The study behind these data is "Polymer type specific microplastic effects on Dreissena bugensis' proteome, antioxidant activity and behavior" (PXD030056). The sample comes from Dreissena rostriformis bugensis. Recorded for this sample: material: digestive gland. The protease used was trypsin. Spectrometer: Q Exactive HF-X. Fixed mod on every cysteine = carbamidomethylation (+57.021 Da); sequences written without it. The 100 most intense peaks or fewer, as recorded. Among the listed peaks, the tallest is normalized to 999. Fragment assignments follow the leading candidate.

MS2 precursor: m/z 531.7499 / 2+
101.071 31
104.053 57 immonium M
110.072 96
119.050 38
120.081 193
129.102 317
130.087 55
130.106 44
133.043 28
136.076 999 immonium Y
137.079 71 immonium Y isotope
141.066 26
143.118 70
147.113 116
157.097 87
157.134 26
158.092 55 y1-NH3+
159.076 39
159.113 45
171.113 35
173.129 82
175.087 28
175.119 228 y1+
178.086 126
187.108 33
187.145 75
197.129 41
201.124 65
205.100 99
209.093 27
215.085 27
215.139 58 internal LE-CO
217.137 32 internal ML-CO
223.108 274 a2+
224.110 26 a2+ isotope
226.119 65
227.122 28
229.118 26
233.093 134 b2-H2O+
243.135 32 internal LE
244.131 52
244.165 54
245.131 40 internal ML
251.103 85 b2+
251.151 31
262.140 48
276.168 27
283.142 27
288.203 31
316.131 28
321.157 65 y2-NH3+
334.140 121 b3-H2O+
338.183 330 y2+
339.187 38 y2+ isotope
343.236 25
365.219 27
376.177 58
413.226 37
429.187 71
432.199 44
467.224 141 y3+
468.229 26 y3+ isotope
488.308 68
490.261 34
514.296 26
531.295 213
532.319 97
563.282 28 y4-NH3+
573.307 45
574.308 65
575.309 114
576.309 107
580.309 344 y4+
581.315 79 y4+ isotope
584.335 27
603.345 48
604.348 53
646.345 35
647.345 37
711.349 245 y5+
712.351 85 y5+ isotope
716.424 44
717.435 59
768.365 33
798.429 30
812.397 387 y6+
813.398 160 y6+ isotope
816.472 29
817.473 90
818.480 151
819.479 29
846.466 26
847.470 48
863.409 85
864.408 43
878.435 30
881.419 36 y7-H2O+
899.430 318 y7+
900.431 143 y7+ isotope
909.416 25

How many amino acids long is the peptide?
8 amino acid residues.

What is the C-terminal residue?
Residue: arginine (R).

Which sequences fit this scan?
YSTMLEYR
Confidence: 99%
Next best: none

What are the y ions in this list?
y1, y2, y3, y4, y5, y6 and y7.

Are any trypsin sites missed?
No site was missed.